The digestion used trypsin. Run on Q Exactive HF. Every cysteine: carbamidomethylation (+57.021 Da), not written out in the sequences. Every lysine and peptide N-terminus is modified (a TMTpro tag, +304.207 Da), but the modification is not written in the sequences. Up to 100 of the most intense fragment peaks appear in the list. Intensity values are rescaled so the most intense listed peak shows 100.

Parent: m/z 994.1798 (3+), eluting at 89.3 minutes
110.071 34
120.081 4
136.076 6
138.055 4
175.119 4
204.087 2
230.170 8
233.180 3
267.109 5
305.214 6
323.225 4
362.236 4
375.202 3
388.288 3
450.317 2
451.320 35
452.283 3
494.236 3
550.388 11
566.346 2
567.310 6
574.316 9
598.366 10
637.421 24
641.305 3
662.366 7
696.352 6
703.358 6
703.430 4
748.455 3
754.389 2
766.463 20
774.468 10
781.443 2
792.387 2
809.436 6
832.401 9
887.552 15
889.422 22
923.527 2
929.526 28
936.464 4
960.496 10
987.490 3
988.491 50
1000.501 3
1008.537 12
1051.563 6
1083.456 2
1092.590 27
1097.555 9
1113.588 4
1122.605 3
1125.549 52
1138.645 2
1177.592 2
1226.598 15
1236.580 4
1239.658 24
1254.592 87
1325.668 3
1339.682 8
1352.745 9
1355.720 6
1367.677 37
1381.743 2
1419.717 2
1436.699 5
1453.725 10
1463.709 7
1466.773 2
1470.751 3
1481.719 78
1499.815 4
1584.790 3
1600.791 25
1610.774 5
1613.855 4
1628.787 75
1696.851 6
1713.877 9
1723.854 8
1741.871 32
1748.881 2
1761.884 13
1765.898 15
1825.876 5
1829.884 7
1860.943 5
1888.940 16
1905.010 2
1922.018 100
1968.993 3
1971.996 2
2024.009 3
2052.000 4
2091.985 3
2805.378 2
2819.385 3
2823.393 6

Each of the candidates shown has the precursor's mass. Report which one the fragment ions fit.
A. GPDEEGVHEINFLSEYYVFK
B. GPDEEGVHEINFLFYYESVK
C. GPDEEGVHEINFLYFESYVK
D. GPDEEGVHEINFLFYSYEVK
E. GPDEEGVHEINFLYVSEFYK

Choose B, GPDEEGVHEINFLFYYESVK. Counting the matched b and y ions gives 17 for A, 24 for B, 20 for C, 22 for D and 17 for E.

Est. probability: 99%
Fragment ions:
y_1	451.320
y_2	550.388
y_3	637.421
y_4	766.463
y_5	929.526
y_6	1092.590
y_7	1239.658
y_8	1352.745
y_9	1499.815
y_10	1613.855
b_1	362.236
b_3	574.316
b_4	703.358
b_5	832.401
b_6	889.422
b_7	988.491
b_8	1125.549
b_9	1254.592
b_10	1367.677
b_11	1481.719
b_12	1628.787
b_13	1741.871
b_14	1888.940
b_15	2052.000
y_4-H2O	748.455
b_9-H2O	1236.580
b_11-H2O	1463.709
b_12-H2O	1610.774
b_13-H2O	1723.854
b_14-NH3^2	936.464
a_7	960.496
a_8	1097.555
a_9	1226.598
a_10	1339.682
a_11	1453.725
a_12	1600.791
a_13	1713.877
a_14	1860.943
a_15	2024.009
int(HE)	267.109
int(INF)	375.202
int(HEIN)	494.236
Imm-H	110.071
Imm-F	120.081
Imm-Y	136.076
tag ion	305.214